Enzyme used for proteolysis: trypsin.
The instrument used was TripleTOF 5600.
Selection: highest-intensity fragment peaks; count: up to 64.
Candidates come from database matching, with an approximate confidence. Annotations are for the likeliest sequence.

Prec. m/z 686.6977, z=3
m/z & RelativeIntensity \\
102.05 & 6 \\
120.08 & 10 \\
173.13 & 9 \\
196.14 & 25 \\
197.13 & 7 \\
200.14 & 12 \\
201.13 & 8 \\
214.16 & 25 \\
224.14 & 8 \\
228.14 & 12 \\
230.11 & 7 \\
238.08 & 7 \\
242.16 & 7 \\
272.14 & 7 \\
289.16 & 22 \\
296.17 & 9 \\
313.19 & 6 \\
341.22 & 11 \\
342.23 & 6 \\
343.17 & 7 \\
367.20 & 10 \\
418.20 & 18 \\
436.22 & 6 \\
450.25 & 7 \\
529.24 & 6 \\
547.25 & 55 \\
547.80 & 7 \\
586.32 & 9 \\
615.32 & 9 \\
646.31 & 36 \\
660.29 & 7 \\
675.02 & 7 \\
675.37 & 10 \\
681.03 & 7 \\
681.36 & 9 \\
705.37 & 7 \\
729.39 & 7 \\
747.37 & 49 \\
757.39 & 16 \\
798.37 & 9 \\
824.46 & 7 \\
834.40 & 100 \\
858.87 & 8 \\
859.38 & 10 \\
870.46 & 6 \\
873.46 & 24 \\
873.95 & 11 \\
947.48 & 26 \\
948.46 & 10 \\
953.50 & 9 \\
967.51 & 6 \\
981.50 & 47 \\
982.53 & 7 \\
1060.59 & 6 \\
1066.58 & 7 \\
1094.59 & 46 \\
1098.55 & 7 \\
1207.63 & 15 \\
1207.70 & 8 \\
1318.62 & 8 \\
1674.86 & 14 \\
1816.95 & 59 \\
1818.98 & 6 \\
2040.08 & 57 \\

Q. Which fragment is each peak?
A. 289.16 y2, 418.20 y3, 547.25 y4, 646.31 y5, 747.37 y6, 834.40 y7, 947.48 y8, 1318.62 y11, 1674.86 y14, 873.46 y15(2+), 1816.95 y16, 313.19 b3, 272.14 y2-NH3, 529.24 y4-H2O, 224.14 b2-H2O, 296.17 b3-NH3, 367.20 b4-NH3, 981.50 b9-NH3, 1094.59 b10-NH3, 547.80 b10-NH3(2+), 214.16 a2, 681.03 p-NH3(3+), 230.11 internal-AAS, 102.05 E immonium, 681.36 p-NH3(3+) iso1

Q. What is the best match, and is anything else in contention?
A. QIAASLREELLSTVEENR - firm, 99%

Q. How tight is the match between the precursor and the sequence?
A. The deviation from the calculated m/z of 686.6990 is -2.0 ppm.